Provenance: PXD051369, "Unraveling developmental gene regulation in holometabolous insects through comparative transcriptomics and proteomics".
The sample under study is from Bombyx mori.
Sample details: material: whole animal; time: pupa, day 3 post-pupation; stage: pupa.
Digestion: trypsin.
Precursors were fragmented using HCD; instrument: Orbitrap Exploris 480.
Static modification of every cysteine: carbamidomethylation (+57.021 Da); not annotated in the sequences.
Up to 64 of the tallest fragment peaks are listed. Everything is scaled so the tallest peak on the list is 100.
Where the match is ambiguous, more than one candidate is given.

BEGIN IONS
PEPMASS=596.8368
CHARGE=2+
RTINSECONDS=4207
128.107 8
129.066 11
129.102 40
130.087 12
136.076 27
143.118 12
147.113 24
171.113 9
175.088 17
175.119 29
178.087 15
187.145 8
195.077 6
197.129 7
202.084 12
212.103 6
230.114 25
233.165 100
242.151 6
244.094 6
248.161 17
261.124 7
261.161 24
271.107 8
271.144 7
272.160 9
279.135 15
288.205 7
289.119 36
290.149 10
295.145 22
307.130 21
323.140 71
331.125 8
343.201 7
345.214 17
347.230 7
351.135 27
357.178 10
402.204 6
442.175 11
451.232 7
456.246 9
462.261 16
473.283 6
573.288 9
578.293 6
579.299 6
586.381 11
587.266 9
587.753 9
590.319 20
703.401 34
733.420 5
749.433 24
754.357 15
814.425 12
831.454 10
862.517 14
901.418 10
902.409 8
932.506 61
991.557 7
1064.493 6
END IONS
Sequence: FITQIQDVTK
Posterior probability: 90%
Formula: C54H89N13O17; Matched intensity: 40%; Backbone bonds with an ion: 8 of 9; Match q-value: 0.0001; Taxon: Bombyx mori; Measured neutral mass: 1191.659 Da
What each peak is:
129.102  y1-H2O
130.087  y1-NH3
147.113  y1
233.165  a2
248.161  y2
261.161  b2
343.201  y6-H2O 2+
347.230  y3
357.178  int IQD
456.246  int IQDV
462.261  y4
573.288  y5-NH3
590.319  y5
703.401  y6
814.425  y7-NH3
831.454  y7
932.506  y8